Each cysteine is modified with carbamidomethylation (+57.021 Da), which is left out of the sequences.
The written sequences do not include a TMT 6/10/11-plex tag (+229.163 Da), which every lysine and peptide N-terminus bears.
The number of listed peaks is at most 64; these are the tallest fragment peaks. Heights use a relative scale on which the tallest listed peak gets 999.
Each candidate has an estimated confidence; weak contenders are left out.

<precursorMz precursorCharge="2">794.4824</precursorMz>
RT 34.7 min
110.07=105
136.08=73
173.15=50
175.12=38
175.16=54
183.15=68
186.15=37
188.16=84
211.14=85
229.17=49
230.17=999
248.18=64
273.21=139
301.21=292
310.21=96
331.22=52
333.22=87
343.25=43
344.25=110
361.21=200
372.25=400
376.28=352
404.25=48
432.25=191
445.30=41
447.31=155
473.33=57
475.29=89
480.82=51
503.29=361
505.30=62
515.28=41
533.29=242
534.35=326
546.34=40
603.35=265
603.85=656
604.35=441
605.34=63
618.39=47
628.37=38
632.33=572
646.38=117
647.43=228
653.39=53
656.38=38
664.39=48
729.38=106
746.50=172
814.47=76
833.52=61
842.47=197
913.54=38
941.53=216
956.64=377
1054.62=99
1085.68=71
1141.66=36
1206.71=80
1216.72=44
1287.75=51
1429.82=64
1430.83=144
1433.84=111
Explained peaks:
183.15 → int PI-CO
211.14 → int PI
230.17 → tag ion
273.21 → a1
301.21 → b1
310.21 → int PIV
344.25 → a2
372.25 → b2
376.28 → y1
447.31 → y2
475.29 → a3
503.29 → b3
534.35 → y3
632.33 → b4
647.43 → y4
729.38 → b5
746.50 → y5
814.47 → a6
842.47 → b6
913.54 → a7
941.53 → b7
956.64 → y7
1054.62 → b8
1085.68 → y8
1141.66 → b9
1216.72 → y9
1287.75 → y10
Top hit: AAMEPIVISAK (99%)
Modified residues: only the fixed ones
Chemical formula: C66[13C]8H128N14[15N]2O19S
Calculated monoisotopic mass: 1586.9471 Da
Mass error: +2.0 ppm
Intensity explained: 59%
Backbone bonds with an ion: 10 of 10
Species: Homo sapiens
Neutral mass: 1586.950 Da
Stretches of unproven order: none

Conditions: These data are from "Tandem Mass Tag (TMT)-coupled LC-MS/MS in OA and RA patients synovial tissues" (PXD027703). The sample derives from Homo sapiens. The sample: run type: fraction series; material: synovial tissue; mixed groups: rheumatoid arthritis pools and osteoarthritis pools; extract: high pH reversed-phase peptide fraction. Peptides were produced with trypsin as the protease. Fragmentation by HCD; spectra measured on Q Exactive.